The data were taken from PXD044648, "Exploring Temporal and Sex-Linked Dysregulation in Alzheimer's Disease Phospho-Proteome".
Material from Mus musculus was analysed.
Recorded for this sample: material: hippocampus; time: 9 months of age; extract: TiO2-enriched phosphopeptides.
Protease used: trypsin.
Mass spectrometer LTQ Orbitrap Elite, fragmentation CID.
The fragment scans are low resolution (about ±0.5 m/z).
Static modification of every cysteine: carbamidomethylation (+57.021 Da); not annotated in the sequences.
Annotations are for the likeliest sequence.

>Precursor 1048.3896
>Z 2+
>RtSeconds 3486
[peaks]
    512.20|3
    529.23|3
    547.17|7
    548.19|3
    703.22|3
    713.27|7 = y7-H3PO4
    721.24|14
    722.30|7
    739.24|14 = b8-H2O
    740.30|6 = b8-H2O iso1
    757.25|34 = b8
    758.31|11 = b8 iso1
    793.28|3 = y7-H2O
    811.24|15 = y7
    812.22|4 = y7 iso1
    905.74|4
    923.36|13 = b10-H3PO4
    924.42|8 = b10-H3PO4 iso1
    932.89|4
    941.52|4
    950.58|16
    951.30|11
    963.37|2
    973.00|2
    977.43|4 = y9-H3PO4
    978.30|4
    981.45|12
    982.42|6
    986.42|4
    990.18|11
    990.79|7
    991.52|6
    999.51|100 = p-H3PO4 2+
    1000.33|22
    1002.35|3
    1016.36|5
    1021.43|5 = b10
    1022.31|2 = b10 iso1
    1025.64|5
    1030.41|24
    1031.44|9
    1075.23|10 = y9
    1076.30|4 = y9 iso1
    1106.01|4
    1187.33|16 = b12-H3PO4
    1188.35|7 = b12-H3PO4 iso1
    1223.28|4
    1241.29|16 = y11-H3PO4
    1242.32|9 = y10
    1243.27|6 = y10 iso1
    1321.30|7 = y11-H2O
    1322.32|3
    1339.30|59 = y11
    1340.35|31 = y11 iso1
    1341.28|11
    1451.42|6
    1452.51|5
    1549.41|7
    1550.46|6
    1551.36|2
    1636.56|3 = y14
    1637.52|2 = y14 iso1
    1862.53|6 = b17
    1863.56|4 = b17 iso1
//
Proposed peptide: MGPSSSPIPS[+79.9663]PS[+79.9663]PS[+79.9663]PTDSK
Match confidence: low
Alternatives: MGPSSSPIPS[+79.9663]PS[+79.9663]PSPTDS[+79.9663]K (very low); MGPSSSPIPS[+79.9663]PS[+79.9663]PSPT[+79.9663]DSK (very low)
Same sequence; the site is what is uncertain.
Protein match: Protein kinase C gamma type (Prkcg, P63318) | Position in protein: 317-335 | Species: Mus musculus